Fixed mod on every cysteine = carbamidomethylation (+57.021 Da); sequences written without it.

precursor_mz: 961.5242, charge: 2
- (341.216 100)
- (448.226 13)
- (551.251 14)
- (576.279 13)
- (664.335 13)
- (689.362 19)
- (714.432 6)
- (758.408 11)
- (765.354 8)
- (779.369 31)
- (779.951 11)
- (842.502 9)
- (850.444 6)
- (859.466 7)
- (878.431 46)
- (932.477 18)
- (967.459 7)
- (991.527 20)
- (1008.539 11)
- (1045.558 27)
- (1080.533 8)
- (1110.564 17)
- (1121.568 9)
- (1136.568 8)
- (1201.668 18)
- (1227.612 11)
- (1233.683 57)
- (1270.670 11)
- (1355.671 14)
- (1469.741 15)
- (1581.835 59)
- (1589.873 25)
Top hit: GFKDQIYDIFQLLPPK
ID confidence: almost certain
Mods: none
Bond coverage: 10 of 15
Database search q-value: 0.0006
Neutral mass: 1921.034 Da
Residues whose order the peaks leave open: G1-F2, Y7-D8, P14-K16
Fragment assignments:
- (341.216 100) y3
- (448.226 13) b4
- (551.251 14) ?
- (576.279 13) b5
- (664.335 13) ?
- (689.362 19) b6
- (714.432 6) ?
- (758.408 11) ?
- (765.354 8) ?
- (779.369 31) ?
- (779.951 11) ?
- (842.502 9) y7
- (850.444 6) ?
- (859.466 7) y14^2
- (878.431 46) ?
- (932.477 18) ?
- (967.459 7) b8
- (991.527 20) ?
- (1008.539 11) ?
- (1045.558 27) ?
- (1080.533 8) b9
- (1110.564 17) ?
- (1121.568 9) ?
- (1136.568 8) ?
- (1201.668 18) ?
- (1227.612 11) b10
- (1233.683 57) y10
- (1270.670 11) ?
- (1355.671 14) b11
- (1469.741 15) ?
- (1581.835 59) b13
- (1589.873 25) y13

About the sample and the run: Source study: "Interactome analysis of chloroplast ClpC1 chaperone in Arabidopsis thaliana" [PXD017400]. Biological source: Arabidopsis thaliana. Sample conditions: material: rosette leaf, StrepTactin affinity eluate. Cleavage enzyme: trypsin. Acquired on Q Exactive.